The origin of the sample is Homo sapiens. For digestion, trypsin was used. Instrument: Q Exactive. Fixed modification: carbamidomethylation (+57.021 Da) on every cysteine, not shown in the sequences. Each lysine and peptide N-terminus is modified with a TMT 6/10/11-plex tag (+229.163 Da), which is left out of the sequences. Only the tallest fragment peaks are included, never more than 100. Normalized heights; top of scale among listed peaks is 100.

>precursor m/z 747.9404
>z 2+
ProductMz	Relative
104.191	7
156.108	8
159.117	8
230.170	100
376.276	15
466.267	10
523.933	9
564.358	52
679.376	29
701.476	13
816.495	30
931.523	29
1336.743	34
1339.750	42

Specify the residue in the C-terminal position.
Lysine, K.

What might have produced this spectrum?
NKDDSTK
Match confidence: 95%

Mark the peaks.
  376.276 y1
  564.358 y3
  679.376 y4
  701.476 b2
  816.495 b3
  931.523 b4
  466.267 b4^2
  230.170 intact tag